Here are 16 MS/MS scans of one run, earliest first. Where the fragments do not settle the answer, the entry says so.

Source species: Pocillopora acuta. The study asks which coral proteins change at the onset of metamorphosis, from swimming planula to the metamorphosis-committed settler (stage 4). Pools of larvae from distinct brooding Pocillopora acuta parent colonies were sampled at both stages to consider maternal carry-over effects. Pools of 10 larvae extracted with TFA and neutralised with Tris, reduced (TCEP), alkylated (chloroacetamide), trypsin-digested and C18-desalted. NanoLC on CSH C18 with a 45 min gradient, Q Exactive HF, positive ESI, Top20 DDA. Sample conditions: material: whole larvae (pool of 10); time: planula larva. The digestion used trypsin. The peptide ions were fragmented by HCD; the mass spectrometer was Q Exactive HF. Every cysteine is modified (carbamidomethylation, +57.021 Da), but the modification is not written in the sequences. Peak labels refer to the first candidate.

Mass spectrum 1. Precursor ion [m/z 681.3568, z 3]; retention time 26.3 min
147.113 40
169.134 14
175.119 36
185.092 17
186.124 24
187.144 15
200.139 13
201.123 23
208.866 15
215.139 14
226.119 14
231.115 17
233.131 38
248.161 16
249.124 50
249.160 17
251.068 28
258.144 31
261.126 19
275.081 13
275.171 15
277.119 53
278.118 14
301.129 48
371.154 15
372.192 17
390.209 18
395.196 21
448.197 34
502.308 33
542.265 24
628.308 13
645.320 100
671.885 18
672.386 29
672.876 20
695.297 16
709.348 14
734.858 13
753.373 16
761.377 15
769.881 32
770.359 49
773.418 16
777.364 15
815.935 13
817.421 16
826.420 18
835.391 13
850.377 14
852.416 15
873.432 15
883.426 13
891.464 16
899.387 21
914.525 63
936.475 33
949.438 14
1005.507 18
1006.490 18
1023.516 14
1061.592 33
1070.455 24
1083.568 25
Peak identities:
| m/z | ion |
|---|---|
| 147.113 | y1 |
| 275.171 | y2 |
| 645.320 | y6 |
| 773.418 | y7 |
| 936.475 | y8 |
| 769.881 | y13++ |
| 826.420 | y14++ |
| 261.126 | b2 |
| 502.308 | b4 |
| 891.464 | b7 |
| 1005.507 | b8 |
| 258.144 | y2-NH3 |
| 372.192 | b3-NH3 |
| 817.421 | b14-NH3++ |
| 233.131 | a2 |
| 371.154 | int PGTD |
Proposed peptide: M(+15.99)LKIPYENVYKPGTDQK isolated at M+2
Match probability: 99%
Alternatives: none

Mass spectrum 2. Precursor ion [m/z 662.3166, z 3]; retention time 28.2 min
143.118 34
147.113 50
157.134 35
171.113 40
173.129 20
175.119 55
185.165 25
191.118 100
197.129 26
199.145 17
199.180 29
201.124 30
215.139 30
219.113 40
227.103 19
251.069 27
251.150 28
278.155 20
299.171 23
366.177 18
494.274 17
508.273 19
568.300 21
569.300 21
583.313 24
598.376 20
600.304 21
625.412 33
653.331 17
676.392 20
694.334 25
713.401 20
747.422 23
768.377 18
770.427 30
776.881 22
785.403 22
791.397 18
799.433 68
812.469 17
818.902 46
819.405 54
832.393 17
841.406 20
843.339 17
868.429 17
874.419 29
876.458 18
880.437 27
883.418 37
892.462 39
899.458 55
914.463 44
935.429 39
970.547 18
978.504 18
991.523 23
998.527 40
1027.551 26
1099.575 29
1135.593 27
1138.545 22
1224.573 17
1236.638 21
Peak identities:
| m/z | ion |
|---|---|
| 175.119 | y1 |
| 598.376 | y5 |
| 713.401 | y6 |
| 770.427 | y7 |
| 899.458 | y8 |
| 998.527 | y9 |
| 1135.593 | y10 |
| 568.300 | y10++ |
| 1236.638 | y11 |
| 818.902 | y15++ |
| 883.418 | y16++ |
| 219.113 | b2 |
| 874.419 | y16-H2O++ |
| 191.118 | a2 |
| 366.177 | int HVE |
| 819.405 | y15++ isotope |
Proposed peptide: AFEGEDVTHVEGDVNPIR isolated at M+1
Match probability: 99%
Alternatives: none

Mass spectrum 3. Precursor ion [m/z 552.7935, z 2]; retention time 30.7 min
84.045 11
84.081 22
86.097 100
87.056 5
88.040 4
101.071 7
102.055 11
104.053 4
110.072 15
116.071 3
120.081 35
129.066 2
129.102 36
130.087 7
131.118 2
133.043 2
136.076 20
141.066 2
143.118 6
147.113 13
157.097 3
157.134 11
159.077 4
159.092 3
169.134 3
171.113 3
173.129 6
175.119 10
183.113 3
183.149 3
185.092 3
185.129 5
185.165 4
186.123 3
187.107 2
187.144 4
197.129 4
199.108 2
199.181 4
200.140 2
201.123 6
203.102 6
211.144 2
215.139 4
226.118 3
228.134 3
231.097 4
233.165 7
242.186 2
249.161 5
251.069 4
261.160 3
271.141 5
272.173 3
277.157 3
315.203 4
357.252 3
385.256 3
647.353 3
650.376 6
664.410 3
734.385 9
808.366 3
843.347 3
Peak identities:
| m/z | ion |
|---|---|
| 175.119 | y1 |
| 272.173 | y2 |
| 385.256 | y3 |
| 647.353 | y5 |
| 734.385 | y6 |
| 157.097 | b2 |
| 271.141 | b3 |
| 129.102 | a2 |
| 183.149 | int LP-CO |
| 187.107 | int VS |
| 211.144 | int LP |
| 86.097 | immonium L/I |
| 87.056 | immonium N |
| 88.040 | immonium D |
| 120.081 | immonium F |
Proposed peptide: VGNVSFDLPR isolated at M+1
Match probability: 60%
Alternatives: none

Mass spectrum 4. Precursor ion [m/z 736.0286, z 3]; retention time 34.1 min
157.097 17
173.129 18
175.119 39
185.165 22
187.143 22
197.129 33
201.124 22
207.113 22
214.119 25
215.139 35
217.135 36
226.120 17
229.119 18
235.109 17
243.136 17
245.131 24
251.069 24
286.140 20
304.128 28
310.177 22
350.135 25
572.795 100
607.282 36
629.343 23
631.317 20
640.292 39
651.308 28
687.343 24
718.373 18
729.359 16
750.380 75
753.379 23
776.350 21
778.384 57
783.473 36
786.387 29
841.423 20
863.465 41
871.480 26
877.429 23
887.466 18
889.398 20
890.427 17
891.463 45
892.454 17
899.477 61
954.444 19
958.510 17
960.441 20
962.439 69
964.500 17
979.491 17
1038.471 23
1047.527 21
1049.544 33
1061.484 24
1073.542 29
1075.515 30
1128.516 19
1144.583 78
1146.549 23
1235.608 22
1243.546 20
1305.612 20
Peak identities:
| m/z | ion |
|---|---|
| 175.119 | y1 |
| 687.343 | y7 |
| 889.398 | y9 |
| 960.441 | y10 |
| 1061.484 | y11 |
| 1305.612 | y13 |
| 786.387 | b7 |
| 899.477 | b8 |
| 979.491 | b9-NH3 |
| 750.380 | b14-H2O++ |
| 871.480 | a8 |
| 729.359 | precursor-H2O+++ |
Proposed peptide: QRGEFPALPFTASDSGSPSPR isolated at M+2
Match probability: 90%
Alternatives: none

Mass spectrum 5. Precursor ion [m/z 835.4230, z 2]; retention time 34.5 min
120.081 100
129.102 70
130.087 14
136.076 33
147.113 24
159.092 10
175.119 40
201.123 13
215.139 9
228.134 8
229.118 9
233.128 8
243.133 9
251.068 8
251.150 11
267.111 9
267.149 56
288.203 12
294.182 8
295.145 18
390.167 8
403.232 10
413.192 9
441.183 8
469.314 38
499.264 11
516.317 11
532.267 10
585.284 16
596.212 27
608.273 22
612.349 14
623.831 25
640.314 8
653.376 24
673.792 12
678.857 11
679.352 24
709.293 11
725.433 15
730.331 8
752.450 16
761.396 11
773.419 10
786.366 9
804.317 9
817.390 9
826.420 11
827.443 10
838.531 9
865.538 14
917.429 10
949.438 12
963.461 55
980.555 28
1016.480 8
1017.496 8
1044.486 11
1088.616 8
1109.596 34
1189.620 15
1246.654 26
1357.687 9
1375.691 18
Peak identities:
| m/z | ion |
|---|---|
| 175.119 | y1 |
| 403.232 | y3 |
| 516.317 | y4 |
| 653.376 | y5 |
| 752.450 | y6 |
| 865.538 | y7 |
| 980.555 | y8 |
| 1109.596 | y9 |
| 1246.654 | y10 |
| 623.831 | y10++ |
| 761.396 | y12++ |
| 295.145 | b2 |
| 917.429 | b7 |
| 1016.480 | b8 |
| 1357.687 | y11-NH3 |
| 678.857 | y11-H2O++ |
| 679.352 | y11-NH3++ |
| 267.149 | a2 |
| 826.420 | precursor-NH3++ |
| 201.123 | int DI-CO |
| 229.118 | int DI |
| 251.150 | int HL |
| 267.111 | int HE |
| 413.192 | int FQH |
| 120.081 | immonium F |
Proposed peptide: FFQHEDIVHLLDR isolated at M+1
Match probability: 90%
Alternatives: none

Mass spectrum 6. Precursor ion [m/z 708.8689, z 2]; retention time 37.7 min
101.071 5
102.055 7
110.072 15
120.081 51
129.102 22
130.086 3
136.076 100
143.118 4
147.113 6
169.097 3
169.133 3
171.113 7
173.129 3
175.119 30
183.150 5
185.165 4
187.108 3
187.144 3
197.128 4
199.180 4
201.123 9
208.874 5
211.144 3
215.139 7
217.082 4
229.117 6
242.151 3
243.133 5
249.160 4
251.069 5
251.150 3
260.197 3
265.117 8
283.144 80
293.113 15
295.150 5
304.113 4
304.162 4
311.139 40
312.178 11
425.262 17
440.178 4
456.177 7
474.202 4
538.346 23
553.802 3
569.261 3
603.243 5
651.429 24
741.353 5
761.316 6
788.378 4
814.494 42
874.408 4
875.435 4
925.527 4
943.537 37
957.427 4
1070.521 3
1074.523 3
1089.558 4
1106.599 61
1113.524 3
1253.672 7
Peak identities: no assignments
Proposed peptide: no reliable match

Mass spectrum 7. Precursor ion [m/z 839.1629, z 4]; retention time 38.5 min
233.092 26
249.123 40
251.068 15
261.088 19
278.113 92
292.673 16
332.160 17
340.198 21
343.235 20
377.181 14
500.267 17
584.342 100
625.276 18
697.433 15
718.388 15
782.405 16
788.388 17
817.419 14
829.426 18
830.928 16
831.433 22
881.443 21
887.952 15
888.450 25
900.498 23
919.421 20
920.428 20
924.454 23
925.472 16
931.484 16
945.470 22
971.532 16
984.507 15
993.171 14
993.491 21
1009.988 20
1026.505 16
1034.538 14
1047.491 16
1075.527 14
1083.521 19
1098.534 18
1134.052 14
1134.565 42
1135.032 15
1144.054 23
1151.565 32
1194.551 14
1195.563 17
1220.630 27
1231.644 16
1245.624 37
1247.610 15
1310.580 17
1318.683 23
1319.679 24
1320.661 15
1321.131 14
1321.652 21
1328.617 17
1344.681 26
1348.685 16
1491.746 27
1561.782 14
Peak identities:
| m/z | ion |
|---|---|
| 343.235 | y3 |
| 584.342 | y6 |
| 292.673 | y6++ |
| 697.433 | y7 |
| 984.507 | y10 |
| 1098.534 | y11 |
| 1245.624 | y12 |
| 1344.681 | y13 |
| 1491.746 | y14 |
| 1009.988 | y18++ |
| 1151.565 | y21++ |
| 1321.131 | y24++ |
| 278.113 | b2 |
| 377.181 | b3 |
| 1328.617 | b23++ |
| 261.088 | b2-NH3 |
| 340.198 | int PNK |
Proposed peptide: YNVSFTPNKPGEYNIHFVFNGDDIPGSPVK isolated at M+1
Match probability: 80%
Alternatives: YNVSFTPN(+0.98)KPGEYNIHFVFNGDDIPGSPVK - 10%

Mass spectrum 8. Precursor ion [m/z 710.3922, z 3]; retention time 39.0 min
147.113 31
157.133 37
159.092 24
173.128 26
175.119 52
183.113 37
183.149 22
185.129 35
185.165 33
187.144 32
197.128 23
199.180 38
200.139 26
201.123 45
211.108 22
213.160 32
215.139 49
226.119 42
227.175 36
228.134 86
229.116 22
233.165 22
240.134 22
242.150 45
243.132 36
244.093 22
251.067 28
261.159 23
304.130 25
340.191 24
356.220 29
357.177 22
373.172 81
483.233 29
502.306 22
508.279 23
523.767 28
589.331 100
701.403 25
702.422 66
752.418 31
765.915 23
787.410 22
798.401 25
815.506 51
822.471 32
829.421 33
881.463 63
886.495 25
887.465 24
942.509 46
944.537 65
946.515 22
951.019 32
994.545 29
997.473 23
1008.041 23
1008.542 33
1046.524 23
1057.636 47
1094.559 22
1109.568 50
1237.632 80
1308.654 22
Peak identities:
| m/z | ion |
|---|---|
| 175.119 | y1 |
| 502.306 | y4 |
| 589.331 | y5 |
| 702.422 | y6 |
| 815.506 | y7 |
| 944.537 | y8 |
| 1057.636 | y9 |
| 701.403 | y12++ |
| 765.915 | y13++ |
| 822.471 | y14++ |
| 886.495 | y15++ |
| 951.019 | y16++ |
| 1008.041 | y17++ |
| 228.134 | b2 |
| 357.177 | b3 |
| 942.509 | y16-NH3++ |
| 211.108 | b2-NH3 |
| 200.139 | a2 |
| 356.220 | int LEL |
| 1008.542 | y17++ isotope |
Proposed peptide: LNEQLESEKLELLSVVER isolated at M+1
Match probability: 99%
Alternatives: none

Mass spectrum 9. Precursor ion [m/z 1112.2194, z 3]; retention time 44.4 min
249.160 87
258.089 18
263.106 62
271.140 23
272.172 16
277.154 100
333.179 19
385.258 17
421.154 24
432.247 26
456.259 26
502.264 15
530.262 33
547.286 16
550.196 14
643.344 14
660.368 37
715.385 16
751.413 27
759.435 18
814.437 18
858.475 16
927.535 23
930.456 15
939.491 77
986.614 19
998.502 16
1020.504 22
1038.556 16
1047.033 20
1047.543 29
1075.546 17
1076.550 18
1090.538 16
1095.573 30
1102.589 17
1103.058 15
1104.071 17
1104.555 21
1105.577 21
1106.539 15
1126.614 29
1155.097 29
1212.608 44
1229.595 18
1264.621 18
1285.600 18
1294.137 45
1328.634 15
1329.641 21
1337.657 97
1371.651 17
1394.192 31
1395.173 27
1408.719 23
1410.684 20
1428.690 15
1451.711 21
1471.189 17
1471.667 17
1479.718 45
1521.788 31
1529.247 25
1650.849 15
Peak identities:
| m/z | ion |
|---|---|
| 333.179 | y3 |
| 432.247 | y4 |
| 759.435 | y7 |
| 1408.719 | y12 |
| 1521.788 | y13 |
| 1047.033 | y18++ |
| 1104.555 | y19++ |
| 1155.097 | y20++ |
| 1212.608 | y21++ |
| 1294.137 | y22++ |
| 1394.192 | y24++ |
| 1479.718 | y26++ |
| 1529.247 | y27++ |
| 277.154 | b2 |
| 547.286 | b5 |
| 660.368 | b6 |
| 1337.657 | b23++ |
| 1451.711 | b25++ |
| 1038.556 | y18-NH3++ |
| 1095.573 | y19-H2O++ |
| 1285.600 | y22-NH3++ |
| 1471.189 | y26-NH3++ |
| 530.262 | b5-NH3 |
| 643.344 | b6-NH3 |
| 1229.595 | b21-H2O++ |
| 1328.634 | b23-H2O++ |
| 249.160 | a2 |
| 271.140 | int VGN |
| 1047.543 | y18++ isotope |
Proposed peptide: IYVGNLSYDTDNESLKICFDKVVEVVDAK isolated at M+1
Match probability: 99%
Alternatives: none

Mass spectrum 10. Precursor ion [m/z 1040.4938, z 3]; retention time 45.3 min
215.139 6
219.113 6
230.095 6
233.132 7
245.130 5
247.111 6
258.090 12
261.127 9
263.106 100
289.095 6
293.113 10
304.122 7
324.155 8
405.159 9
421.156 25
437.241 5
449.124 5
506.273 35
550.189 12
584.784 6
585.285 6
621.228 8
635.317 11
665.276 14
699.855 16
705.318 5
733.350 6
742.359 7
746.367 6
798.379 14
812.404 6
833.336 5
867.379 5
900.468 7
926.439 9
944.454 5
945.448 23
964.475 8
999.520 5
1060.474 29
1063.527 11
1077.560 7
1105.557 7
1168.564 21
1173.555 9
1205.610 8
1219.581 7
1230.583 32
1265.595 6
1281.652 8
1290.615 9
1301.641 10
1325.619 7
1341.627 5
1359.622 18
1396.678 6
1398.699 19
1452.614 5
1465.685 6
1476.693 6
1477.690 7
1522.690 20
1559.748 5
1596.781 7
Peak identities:
| m/z | ion |
|---|---|
| 506.273 | y4 |
| 635.317 | y5 |
| 798.379 | y6 |
| 945.448 | y7 |
| 1060.474 | y8 |
| 1173.555 | y9 |
| 1230.583 | y10 |
| 1359.622 | y11 |
| 1522.690 | y12 |
| 215.139 | b2 |
| 926.439 | b9 |
| 1168.564 | b11 |
| 584.784 | b11++ |
| 1281.652 | b12 |
| 1396.678 | b13 |
| 742.359 | b14++ |
| 1596.781 | b15 |
| 245.130 | y4-NH3++ |
| 1341.627 | y11-H2O |
| 1465.685 | b14-H2O |
| 733.350 | b14-H2O++ |
| 1559.748 | precursor++ |
| 585.285 | b11++ isotope |
Proposed peptide: TLSSSHQANIEIDSLYEGIDFYEPFSR isolated at M+1
Match probability: 99%
Alternatives: none

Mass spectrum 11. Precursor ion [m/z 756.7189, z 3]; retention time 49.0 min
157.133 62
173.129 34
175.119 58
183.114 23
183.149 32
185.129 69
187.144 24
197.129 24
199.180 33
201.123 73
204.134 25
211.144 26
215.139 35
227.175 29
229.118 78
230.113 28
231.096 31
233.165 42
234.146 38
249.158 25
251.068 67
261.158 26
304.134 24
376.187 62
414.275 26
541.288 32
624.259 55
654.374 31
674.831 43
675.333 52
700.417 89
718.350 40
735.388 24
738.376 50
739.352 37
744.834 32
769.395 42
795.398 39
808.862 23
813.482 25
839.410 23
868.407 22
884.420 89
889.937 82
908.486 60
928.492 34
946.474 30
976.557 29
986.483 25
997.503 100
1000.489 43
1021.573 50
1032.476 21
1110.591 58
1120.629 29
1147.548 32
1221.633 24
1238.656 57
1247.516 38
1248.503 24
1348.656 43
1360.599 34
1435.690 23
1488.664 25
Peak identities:
| m/z | ion |
|---|---|
| 234.146 | y2 |
| 1348.656 | y12 |
| 674.831 | y12++ |
| 1435.690 | y13 |
| 718.350 | y13++ |
| 839.410 | y15++ |
| 889.937 | y16++ |
| 946.474 | y17++ |
| 229.118 | b2 |
| 376.187 | b3 |
| 201.123 | a2 |
| 675.333 | y12++ isotope |
Proposed peptide: LDFITELSPDHAFEAFSLSK isolated at M+1
Match probability: 90%
Alternatives: none

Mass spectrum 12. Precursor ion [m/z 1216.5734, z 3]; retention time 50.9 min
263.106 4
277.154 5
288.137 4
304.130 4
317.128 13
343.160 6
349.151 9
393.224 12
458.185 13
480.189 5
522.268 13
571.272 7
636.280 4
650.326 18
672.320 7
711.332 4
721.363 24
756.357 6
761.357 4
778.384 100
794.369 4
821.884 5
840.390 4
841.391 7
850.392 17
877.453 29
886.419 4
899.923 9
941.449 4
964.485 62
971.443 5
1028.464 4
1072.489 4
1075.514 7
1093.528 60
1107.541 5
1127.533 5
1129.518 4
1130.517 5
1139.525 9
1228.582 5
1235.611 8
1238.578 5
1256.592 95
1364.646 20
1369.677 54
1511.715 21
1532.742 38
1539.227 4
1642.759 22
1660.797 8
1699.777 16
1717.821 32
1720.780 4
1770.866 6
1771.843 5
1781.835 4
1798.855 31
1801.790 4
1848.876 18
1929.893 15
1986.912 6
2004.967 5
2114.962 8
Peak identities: no assignments
Proposed peptide: not identified

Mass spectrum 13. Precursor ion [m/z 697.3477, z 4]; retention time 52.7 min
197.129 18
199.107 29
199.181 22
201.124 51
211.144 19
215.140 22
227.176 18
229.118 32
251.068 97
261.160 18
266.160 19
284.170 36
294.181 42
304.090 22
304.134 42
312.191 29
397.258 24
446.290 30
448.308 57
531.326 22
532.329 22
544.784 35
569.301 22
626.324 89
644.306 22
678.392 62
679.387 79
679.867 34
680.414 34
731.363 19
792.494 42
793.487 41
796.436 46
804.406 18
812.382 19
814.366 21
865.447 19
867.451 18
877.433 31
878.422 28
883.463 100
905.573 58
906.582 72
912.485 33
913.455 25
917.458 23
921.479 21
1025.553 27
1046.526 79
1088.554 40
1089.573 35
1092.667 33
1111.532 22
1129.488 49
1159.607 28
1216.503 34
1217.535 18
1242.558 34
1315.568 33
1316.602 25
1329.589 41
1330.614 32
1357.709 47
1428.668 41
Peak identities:
| m/z | ion |
|---|---|
| 284.170 | y2 |
| 397.258 | y3 |
| 569.301 | y5 |
| 626.324 | y6 |
| 796.436 | y8 |
| 883.463 | y9 |
| 1046.526 | y10 |
| 1159.607 | y11 |
| 1357.709 | y13 |
| 814.366 | b7 |
| 1129.488 | b10 |
| 1315.568 | b11 |
| 1428.668 | b12 |
| 266.160 | y2-H2O |
| 865.447 | y9-H2O |
| 877.433 | y16-H2O++ |
| 294.181 | int LPT-H2O |
| 312.191 | int LPT |
Proposed peptide: VSMDLMHVTDWLPTLYSVAGGDIHK isolated at M+1
Match probability: 99%
Alternatives: none

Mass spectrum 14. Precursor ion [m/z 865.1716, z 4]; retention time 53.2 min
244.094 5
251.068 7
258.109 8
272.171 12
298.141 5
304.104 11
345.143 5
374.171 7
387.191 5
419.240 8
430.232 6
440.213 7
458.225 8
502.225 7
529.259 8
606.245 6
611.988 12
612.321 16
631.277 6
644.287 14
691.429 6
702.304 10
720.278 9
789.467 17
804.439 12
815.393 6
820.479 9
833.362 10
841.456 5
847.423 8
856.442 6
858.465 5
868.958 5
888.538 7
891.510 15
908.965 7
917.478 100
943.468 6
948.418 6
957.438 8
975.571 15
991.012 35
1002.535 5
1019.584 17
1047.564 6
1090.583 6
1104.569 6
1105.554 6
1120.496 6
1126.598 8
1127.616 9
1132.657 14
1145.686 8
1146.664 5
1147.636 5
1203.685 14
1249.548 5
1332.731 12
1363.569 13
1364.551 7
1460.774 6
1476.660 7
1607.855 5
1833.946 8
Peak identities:
| m/z | ion |
|---|---|
| 691.429 | y5 |
| 820.479 | y6 |
| 891.510 | y7 |
| 1132.657 | y9 |
| 1203.685 | y10 |
| 1332.731 | y11 |
| 1460.774 | y12 |
| 1607.855 | y13 |
| 804.439 | y13++ |
| 868.958 | y14++ |
| 1833.946 | y15 |
| 917.478 | y15++ |
| 611.988 | y15+++ |
| 991.012 | y16++ |
| 1047.564 | y17++ |
| 1104.569 | y18++ |
| 1105.554 | y28+++ |
| 258.109 | b3 |
| 345.143 | b4 |
| 458.225 | b5 |
| 529.259 | b6 |
| 644.287 | b7 |
| 1120.496 | b11 |
| 1363.569 | b13 |
| 1476.660 | b14 |
| 1002.535 | y8-NH3 |
| 908.965 | y15-NH3++ |
| 440.213 | b5-H2O |
| 430.232 | a5 |
| 244.094 | int EN |
| 374.171 | int FPE |
| 387.191 | int ADSL |
| 606.245 | int PSEYE |
| 631.277 | int PEFQE |
| 612.321 | y15+++ isotope |
Proposed peptide: AADSLADPSEYENLFPEFQEALQAEQFLKR isolated at M+1
Match probability: 99%
Alternatives: none

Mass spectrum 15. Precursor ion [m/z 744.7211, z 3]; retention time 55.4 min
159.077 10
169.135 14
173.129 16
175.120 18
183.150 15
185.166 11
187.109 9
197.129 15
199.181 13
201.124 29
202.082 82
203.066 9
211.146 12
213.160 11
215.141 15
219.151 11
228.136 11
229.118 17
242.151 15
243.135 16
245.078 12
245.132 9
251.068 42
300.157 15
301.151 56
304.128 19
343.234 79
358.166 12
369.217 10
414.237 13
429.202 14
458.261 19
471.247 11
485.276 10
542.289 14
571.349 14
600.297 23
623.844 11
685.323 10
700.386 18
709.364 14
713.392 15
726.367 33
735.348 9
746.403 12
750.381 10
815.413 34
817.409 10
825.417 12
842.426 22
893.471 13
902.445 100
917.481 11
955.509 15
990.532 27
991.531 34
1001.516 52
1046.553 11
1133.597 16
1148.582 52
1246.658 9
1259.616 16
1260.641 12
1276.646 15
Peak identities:
| m/z | ion |
|---|---|
| 343.234 | y3 |
| 458.261 | y4 |
| 571.349 | y5 |
| 700.386 | y6 |
| 815.413 | y7 |
| 902.445 | y8 |
| 1001.516 | y9 |
| 1148.582 | y10 |
| 1276.646 | y11 |
| 202.082 | b2 |
| 301.151 | b3 |
| 414.237 | b4 |
| 485.276 | b5 |
| 600.297 | b6 |
| 713.392 | b7 |
| 842.426 | b8 |
| 955.509 | b9 |
| 1259.616 | y11-NH3 |
| 169.135 | int PV-CO |
| 185.166 | int VL-CO |
| 187.109 | int VS |
| 197.129 | int PV |
| 201.124 | int DI-CO |
| 203.066 | int SD |
| 213.160 | int VL |
| 215.141 | int IE-CO |
| 229.118 | int DI |
| 242.151 | int LQ |
| 243.135 | int IE |
| 245.078 | int DE |
| 300.157 | int LAD |
| 471.247 | int DIEL |
Proposed peptide: SNVLADIELQFVSDELDPVK isolated at M+1
Match probability: 99%
Alternatives: none

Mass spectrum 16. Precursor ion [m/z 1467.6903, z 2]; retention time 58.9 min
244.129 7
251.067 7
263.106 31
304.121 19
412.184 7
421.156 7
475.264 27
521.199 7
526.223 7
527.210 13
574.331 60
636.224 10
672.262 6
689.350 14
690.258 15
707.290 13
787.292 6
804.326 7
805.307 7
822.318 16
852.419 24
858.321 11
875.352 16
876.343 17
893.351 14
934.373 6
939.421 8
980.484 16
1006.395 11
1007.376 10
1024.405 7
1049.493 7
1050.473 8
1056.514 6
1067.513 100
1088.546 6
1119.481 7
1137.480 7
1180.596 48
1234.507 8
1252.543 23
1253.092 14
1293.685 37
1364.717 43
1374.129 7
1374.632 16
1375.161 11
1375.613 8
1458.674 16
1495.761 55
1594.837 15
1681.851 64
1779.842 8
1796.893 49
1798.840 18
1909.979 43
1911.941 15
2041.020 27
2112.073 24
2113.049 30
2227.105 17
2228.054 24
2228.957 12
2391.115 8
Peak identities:
| m/z | ion |
|---|---|
| 475.264 | y4 |
| 574.331 | y5 |
| 689.350 | y6 |
| 852.419 | y7 |
| 980.484 | y8 |
| 1067.513 | y9 |
| 1180.596 | y10 |
| 1293.685 | y11 |
| 1364.717 | y12 |
| 1495.761 | y13 |
| 1594.837 | y14 |
| 1681.851 | y15 |
| 1796.893 | y16 |
| 1909.979 | y17 |
| 2041.020 | y18 |
| 2112.073 | y19 |
| 1056.514 | y19++ |
| 2227.105 | y20 |
| 1374.129 | y25++ |
| 244.129 | b3 |
| 707.290 | b7 |
| 822.318 | b8 |
| 893.351 | b9 |
| 1024.405 | b10 |
| 1137.480 | b11 |
| 1049.493 | y9-H2O |
| 1050.473 | y9-NH3 |
| 1779.842 | y16-NH3 |
| 412.184 | b5-H2O |
| 526.223 | b6-H2O |
| 527.210 | b6-NH3 |
| 804.326 | b8-H2O |
| 805.307 | b8-NH3 |
| 875.352 | b9-H2O |
| 876.343 | b9-NH3 |
| 1006.395 | b10-H2O |
| 1007.376 | b10-NH3 |
| 1119.481 | b11-H2O |
| 1234.507 | b12-H2O |
| 1458.674 | precursor-NH3++ |
| 1374.632 | y25++ isotope |
Proposed peptide: SVGADNYDAMLDSVMALISQYDVGRDK isolated at M+1
Match probability: 99%
Alternatives: none